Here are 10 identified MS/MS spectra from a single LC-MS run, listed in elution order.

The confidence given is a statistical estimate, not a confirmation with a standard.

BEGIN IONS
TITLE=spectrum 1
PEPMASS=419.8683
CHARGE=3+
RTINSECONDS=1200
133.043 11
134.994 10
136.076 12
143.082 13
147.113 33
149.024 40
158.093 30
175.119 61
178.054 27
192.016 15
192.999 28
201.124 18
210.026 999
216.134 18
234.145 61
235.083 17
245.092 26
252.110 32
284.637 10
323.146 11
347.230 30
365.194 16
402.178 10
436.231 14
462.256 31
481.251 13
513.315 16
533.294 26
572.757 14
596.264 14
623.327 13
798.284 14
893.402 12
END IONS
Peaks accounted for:
imm C(cam)	133.043
y_1	147.113
y_2-H2O	216.134
y_2	234.145
y_3	347.230
b_3	365.194
b_4	436.231
y_4	462.256
y_5	533.294
y_10²⁺	572.757
b_5	596.264
y_8	893.402
Match: LNHAC(cam)EADISK (99%)
Theoretical neutral mass: 1256.5819 Da; Precursor error: +0.9 ppm; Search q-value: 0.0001

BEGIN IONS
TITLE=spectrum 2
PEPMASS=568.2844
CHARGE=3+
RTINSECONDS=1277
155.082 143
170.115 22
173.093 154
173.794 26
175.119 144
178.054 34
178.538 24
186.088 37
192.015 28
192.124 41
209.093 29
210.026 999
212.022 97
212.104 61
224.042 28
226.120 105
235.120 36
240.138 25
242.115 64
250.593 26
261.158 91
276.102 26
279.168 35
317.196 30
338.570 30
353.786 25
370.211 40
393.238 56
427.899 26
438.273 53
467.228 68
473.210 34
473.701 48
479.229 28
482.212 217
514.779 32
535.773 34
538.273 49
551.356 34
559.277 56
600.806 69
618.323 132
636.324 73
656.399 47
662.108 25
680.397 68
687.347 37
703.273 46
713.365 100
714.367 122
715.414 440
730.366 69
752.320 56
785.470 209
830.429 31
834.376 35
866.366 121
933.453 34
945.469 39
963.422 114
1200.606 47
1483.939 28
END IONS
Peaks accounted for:
b_2-H2O	155.082
b_2	173.093
b_3-H2O	226.120
y_6²⁺	393.238
y_3	438.273
y_8²⁺	514.779
y_4	551.356
y_10²⁺	600.806
y_11²⁺	636.324
y_13²⁺	730.366
y_6	785.470
y_10	1200.606
Match: ATASTAGDQDPHIYKK (99%)
Theoretical neutral mass: 1701.8322 Da; Precursor error: -0.5 ppm; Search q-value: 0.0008

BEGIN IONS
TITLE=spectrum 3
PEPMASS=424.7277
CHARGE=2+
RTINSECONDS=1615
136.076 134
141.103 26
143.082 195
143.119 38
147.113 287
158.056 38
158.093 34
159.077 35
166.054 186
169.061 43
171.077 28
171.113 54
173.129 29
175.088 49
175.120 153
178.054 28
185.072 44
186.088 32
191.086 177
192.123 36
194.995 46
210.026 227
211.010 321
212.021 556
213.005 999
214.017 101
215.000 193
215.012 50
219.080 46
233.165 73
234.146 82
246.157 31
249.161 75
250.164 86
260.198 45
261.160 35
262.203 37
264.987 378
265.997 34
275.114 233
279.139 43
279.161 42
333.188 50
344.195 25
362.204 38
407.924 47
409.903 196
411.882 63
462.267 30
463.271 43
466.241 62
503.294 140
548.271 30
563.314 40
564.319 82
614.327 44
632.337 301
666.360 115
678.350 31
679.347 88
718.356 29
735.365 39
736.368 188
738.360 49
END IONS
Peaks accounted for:
a_2	143.119
y_1-NH3	158.093
b_2	171.113
y_1	175.120
y_4	462.267
y_5	563.314
y_6	678.350
y_7	735.365
Match: LGDTSSLR (90%)
Theoretical neutral mass: 847.4399 Da; Precursor error: +1.1 ppm; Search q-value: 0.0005

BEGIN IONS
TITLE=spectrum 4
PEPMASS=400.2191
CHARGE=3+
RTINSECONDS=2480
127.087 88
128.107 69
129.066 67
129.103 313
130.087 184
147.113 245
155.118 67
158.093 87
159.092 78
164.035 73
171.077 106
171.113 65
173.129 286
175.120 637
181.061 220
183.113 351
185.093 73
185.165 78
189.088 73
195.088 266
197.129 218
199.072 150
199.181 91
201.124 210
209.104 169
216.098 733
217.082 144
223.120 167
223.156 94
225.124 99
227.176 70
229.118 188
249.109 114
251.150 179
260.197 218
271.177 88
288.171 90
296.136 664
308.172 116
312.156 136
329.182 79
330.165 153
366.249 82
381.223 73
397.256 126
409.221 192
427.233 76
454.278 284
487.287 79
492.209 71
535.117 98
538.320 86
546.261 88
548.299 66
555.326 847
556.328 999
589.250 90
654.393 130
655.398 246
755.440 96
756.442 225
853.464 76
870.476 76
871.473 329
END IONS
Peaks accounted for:
y_1-H2O	129.103
y_1-NH3	130.087
y_1	147.113
b_2-NH3	199.072
b_2	216.098
y_2	260.197
int. TGH	296.136
int. GHL	308.172
b_3-NH3	312.156
b_3	329.182
int. LDT	330.165
y_3	397.256
int. TGHL	409.221
y_4	454.278
y_5	555.326
y_6	654.393
y_7	755.440
y_8	870.476
Match: SQLDTVTGHLK (99%)
Theoretical neutral mass: 1197.6354 Da; Precursor error: +0.1 ppm; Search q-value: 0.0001

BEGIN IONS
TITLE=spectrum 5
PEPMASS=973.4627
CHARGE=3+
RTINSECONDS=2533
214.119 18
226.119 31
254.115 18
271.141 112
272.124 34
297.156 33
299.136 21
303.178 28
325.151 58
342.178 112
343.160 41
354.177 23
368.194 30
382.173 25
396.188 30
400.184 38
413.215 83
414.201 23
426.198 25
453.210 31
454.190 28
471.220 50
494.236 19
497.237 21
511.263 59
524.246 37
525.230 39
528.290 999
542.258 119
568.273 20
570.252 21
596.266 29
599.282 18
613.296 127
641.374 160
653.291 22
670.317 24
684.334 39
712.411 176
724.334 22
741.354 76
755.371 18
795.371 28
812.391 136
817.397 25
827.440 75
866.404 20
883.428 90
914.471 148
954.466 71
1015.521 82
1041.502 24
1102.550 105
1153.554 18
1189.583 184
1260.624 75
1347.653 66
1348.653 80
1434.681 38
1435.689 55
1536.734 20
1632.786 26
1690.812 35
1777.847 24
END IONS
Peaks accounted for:
int. AAA	214.119
int. PQ	226.119
b_3-NH3	254.115
b_3	271.141
int. AAE	272.124
y_2	303.178
b_4-NH3	325.151
b_4	342.178
int. AAEA	343.160
int. PQQ	354.177
b_5-NH3	396.188
int. QAAE	400.184
b_5	413.215
y_4-NH3	511.263
b_6-H2O	524.246
b_6-NH3	525.230
y_4	528.290
b_6	542.258
b_7-NH3	596.266
b_7	613.296
y_5	641.374
y_6	712.411
b_8-NH3	724.334
b_8	741.354
b_9-NH3	795.371
b_9	812.391
y_7	827.440
b_10-NH3	866.404
b_10	883.428
y_8	914.471
b_11	954.466
y_9	1015.521
b_12	1041.502
y_10	1102.550
y_24²⁺	1153.554
y_11	1189.583
y_12	1260.624
y_13	1347.653
y_13 13C	1348.653
y_14	1434.681
y_14 13C	1435.689
y_16	1632.786
Match: AAQAAEAQAAASTSGPTSSASSTSDALPQQR (99%)
Theoretical neutral mass: 2917.3649 Da; Precursor error: +0.5 ppm; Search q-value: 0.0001

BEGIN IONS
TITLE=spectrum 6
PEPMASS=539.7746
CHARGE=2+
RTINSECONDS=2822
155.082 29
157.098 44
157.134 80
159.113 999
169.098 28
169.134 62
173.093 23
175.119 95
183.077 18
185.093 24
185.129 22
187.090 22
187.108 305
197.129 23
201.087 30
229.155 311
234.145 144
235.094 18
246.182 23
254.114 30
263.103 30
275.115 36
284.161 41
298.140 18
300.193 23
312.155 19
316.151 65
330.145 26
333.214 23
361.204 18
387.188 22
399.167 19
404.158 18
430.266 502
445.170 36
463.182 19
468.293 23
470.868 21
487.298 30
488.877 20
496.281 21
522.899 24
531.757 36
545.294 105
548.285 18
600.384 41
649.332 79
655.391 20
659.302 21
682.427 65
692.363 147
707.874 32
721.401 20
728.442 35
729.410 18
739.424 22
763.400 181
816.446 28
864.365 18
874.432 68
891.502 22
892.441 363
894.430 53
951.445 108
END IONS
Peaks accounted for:
a_2	159.113
b_2-H2O	169.098
int. PV-CO	169.134
int. EA-CO	173.093
int. EA-H2O	183.077
b_2	187.108
int. PV	197.129
int. EA	201.087
y_2	234.145
int. FD	263.103
int. PVS	284.161
b_3-H2O	298.140
int. DPV	312.155
b_3	316.151
y_3	333.214
b_4	387.188
y_4	430.266
int. EAFD	463.182
y_5	545.294
y_6	692.363
y_7	763.400
y_8-H2O	874.432
y_8	892.441
Match: SVEAFDPVSK (99%)
Theoretical neutral mass: 1077.5342 Da; Precursor error: +0.4 ppm; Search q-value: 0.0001

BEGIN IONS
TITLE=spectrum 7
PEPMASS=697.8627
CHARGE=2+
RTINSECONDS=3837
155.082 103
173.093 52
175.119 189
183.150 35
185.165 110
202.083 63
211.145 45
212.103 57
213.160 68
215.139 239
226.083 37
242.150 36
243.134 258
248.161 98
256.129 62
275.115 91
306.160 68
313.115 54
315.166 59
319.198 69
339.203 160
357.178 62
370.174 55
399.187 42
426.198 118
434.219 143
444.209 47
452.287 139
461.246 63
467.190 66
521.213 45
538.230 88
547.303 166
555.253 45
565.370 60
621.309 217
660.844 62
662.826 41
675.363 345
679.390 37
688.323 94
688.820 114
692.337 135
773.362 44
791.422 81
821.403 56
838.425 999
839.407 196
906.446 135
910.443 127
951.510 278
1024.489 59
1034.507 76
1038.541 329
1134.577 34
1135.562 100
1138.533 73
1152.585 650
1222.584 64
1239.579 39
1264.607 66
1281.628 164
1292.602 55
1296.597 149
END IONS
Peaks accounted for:
y_1	175.119
int. NS	202.083
a_2	215.139
int. QI	242.150
b_2	243.134
y_2	306.160
int. NSL	315.166
b_3	357.178
b_4-H2O	426.198
y_3	434.219
b_4	444.209
y_4	547.303
y_5	675.363
y_6-NH3	821.403
y_6	838.425
y_7	951.510
y_8	1038.541
y_9-H2O	1134.577
y_9-NH3	1135.562
y_9	1152.585
y_10-NH3	1264.607
y_10	1281.628
Match: IENSLYQIQMR (90%)
Theoretical neutral mass: 1393.7024 Da; Precursor error: +6.1 ppm; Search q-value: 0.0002

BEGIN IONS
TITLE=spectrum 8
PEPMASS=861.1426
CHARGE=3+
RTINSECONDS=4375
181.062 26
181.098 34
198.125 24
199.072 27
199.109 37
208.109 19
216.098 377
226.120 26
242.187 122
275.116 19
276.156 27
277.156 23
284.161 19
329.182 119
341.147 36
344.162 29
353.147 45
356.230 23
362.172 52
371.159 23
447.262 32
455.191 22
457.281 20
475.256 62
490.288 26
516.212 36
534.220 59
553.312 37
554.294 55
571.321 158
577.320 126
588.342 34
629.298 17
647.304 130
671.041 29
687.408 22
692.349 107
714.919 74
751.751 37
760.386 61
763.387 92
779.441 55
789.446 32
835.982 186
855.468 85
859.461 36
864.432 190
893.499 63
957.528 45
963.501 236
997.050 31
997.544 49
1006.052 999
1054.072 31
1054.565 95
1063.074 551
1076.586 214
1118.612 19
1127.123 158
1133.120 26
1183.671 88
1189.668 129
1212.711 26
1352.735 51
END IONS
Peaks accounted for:
int. PQ-CO	198.125
b_2-NH3	199.072
b_2	216.098
int. PQ	226.120
int. LK	242.187
b_5-H2O²⁺	277.156
b_3	329.182
int. PQD	341.147
int. LKN	356.230
int. NPQD	455.191
b_4	457.281
b_5-H2O	553.312
b_5-NH3	554.294
b_5	571.321
y_13²⁺	714.919
y_20³⁺	751.751
y_14²⁺	779.441
y_21³⁺	789.446
y_15²⁺	835.982
p-NH3³⁺	855.468
y_16²⁺	893.499
y_17²⁺	957.528
y_18-H2O²⁺	997.050
y_18-NH3²⁺	997.544
y_18²⁺	1006.052
y_19-H2O²⁺	1054.072
y_19-NH3²⁺	1054.565
y_19²⁺	1063.074
y_20-NH3²⁺	1118.612
y_20²⁺	1127.123
y_21²⁺	1183.671
y_11-NH3	1212.711
Match: SQLKNPQDIEAQTTALQIASLRR (90%)
Theoretical neutral mass: 2580.3984 Da; Precursor error: +2.9 ppm; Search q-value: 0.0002
Likely interfering peptide: GDPTYLIVTADSTIEK [z=2] - y_2 276.156, b_4 371.159, y_4 490.288, b_5 534.220, y_5 577.320, b_6 647.304, y_6 692.349, b_7 760.386, y_7 763.387, b_8 859.461, y_8 864.432, y_9 963.501, y_10 1076.586, y_11 1189.668, y_12 1352.735

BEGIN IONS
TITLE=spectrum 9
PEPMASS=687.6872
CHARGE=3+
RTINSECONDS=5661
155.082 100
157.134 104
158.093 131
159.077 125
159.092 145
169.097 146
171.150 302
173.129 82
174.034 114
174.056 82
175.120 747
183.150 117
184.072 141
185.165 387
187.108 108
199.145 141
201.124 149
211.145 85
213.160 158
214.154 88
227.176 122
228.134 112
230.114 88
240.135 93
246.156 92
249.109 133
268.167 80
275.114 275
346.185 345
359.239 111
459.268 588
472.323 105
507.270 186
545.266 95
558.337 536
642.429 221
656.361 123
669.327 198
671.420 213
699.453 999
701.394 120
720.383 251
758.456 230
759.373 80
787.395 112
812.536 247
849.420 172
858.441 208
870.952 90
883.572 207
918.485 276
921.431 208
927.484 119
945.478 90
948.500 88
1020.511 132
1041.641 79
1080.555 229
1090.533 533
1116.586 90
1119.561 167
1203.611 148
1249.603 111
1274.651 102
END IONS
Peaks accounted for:
y_1-NH3	158.093
a_2	171.150
y_1	175.120
b_2	199.145
int. VGA	228.134
int. GAT	230.114
y_3	346.185
y_4	459.268
y_5	558.337
b_7	656.361
y_6	671.420
y_7	758.456
b_8	787.395
b_9	858.441
y_8	918.485
y_10	1090.533
y_11	1203.611
y_12	1274.651
Match: VVGATDLMALGDC(cam)SLVLGNR (99%)
Theoretical neutral mass: 2060.0394 Da; Precursor error: +0.2 ppm; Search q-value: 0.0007

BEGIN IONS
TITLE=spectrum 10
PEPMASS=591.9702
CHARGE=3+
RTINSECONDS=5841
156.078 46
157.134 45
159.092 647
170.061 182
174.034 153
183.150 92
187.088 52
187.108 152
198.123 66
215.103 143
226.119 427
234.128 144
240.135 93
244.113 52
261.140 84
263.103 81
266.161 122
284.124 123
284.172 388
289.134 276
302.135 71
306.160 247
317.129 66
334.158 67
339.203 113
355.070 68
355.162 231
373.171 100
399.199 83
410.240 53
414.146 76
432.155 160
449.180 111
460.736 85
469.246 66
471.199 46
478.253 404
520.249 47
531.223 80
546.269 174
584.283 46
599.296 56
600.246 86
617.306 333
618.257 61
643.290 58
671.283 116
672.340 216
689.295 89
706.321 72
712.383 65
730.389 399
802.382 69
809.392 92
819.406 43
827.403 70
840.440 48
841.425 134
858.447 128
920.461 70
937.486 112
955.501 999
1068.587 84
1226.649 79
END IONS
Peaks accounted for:
imm W	159.092
int. VS	187.108
int. PQ-CO	198.123
int. DV	215.103
int. PQ	226.119
int. FD	263.103
y_2-H2O	266.161
int. DVS-H2O	284.124
y_2	284.172
int. DVS	302.135
a_2	306.160
b_2	334.158
int. LPQ	339.203
int. DVSA	373.171
y_3	399.199
int. ALPQ	410.240
b_3	449.180
y_8-H2O²⁺	469.246
int. AFDH	471.199
y_8²⁺	478.253
y_4	546.269
y_5-H2O	599.296
y_5	617.306
int. PQLAFD	672.340
b_6	706.321
y_6-H2O	712.383
y_6	730.389
b_7	819.406
y_7-H2O	840.440
y_7-NH3	841.425
y_7	858.447
y_8-H2O	937.486
y_8	955.501
y_9	1068.587
y_11	1226.649
Match: WFDVSALPQLAFDHK (99%)
Theoretical neutral mass: 1772.8886 Da; Precursor error: +0.1 ppm; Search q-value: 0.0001

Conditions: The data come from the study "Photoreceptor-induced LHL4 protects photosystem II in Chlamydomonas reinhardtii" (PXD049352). Sampled organism(s): Chlamydomonas reinhardtii. Peptides were produced with trypsin as the protease. MS used: Orbitrap Exploris 480.